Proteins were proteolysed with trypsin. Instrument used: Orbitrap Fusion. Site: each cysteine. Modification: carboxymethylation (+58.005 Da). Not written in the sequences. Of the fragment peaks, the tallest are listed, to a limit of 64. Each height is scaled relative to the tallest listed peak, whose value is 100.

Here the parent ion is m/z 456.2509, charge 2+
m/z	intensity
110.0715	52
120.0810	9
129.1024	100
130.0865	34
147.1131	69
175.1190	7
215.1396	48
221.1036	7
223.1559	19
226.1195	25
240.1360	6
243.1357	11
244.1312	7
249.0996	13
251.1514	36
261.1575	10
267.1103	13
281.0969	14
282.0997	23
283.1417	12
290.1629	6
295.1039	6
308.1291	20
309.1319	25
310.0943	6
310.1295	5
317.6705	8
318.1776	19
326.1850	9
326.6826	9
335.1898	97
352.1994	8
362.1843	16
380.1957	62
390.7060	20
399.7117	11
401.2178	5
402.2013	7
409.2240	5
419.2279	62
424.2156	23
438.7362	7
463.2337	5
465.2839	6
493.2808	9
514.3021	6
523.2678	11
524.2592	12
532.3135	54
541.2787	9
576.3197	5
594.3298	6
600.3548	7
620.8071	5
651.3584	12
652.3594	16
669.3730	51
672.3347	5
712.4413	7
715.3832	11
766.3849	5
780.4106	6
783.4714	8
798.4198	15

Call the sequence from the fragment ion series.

The uncharged mass of the precursor at m/z 456.2509 (2+) is 910.487 Da.

y series read C-terminus first; origin at water plus a proton (19.018):
y1 147.1131: +128.0953 = K
y2 261.1575: +114.0444 = N
y3 318.1776: +57.0201 = G
y4 419.2279: +101.0503 = T
y5 532.3135: +113.0856 = L/I
y6 669.3730: +137.0595 = H
y7 798.4198: +129.0468 = E
Last y -> MH+ (whole peptide): 113.07 = L/I

b series from the N-terminal end, starting value H+ (1.007):
b2 243.1357: +242.1284 = a gap that may be E + L/I, or K + N (this step gives no order)
b3 380.1957: +137.0600 = H
b4 493.2808: +113.0851 = L/I
b5 594.3298: +101.0490 = T
Beyond the last b ion, up to the whole peptide (MH+, less water): 299.15 = a gap that may be L/I + W (this step gives no order)

The peptide comes out as LEHLTGNK, calculated mass 910.487 Da. Note that the steps do not separate L from I.

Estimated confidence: firm, 99%
Peaks accounted for:
147.11 y1
261.16 y2
318.18 y3
419.23 y4
532.31 y5
669.37 y6
335.19 y6++
798.42 y7
399.71 y7++
243.14 b2
380.20 b3
493.28 b4
594.33 b5
129.10 y1-H2O
130.09 y1-NH3
244.13 y2-NH3
401.22 y4-H2O
402.20 y4-NH3
514.30 y5-H2O
326.19 y6-H2O++
780.41 y7-H2O
390.71 y7-H2O++
362.18 b3-H2O
576.32 b5-H2O
215.14 a2
352.20 a3
465.28 a4
223.16 internal HL-CO
249.10 internal EH-H2O
251.15 internal HL
267.11 internal EH
409.22 internal HLTG
110.07 imm. H